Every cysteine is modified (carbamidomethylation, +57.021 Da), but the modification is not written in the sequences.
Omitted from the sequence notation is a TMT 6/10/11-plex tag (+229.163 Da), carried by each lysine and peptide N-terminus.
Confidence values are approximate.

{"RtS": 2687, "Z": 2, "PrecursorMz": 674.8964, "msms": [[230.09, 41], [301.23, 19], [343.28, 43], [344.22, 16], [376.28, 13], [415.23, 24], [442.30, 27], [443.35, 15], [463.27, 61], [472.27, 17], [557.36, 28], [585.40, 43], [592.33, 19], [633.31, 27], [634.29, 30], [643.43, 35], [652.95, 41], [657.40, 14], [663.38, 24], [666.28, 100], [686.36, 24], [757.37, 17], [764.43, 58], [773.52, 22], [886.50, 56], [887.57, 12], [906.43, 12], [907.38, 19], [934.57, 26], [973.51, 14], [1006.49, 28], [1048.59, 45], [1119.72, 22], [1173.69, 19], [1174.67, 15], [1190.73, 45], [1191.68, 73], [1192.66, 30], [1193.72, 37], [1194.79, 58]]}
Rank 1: ANGLTAESK
Conf.: 99%
Mods: only the fixed ones | Share of listed intensity explained: 47% | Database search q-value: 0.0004 | Neutral mass: 1347.778 Da | Residues whose order the peaks leave open: none
Marked peaks: 376.28 = y1 | 463.27 = y2 | 592.33 = y3 | 663.38 = y4 | 764.43 = y5 | 934.57 = y7 | 1048.59 = y8 | 301.23 = b1 | 415.23 = b2 | 472.27 = b3 | 585.40 = b4 | 686.36 = b5 | 757.37 = b6 | 886.50 = b7 | 973.51 = b8 | 557.36 = a4 | 666.28 = precursor-H2O^2 | 887.57 = b7 13C

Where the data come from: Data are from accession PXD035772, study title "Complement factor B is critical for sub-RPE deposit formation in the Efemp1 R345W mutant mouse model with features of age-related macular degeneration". Sampled organism(s): Mus musculus. Protein digestion was performed with trypsin. Instrument used: Orbitrap Fusion Lumos. Fragmentation used: CID. Fragments were measured at unit resolution, so match them within 0.5 m/z.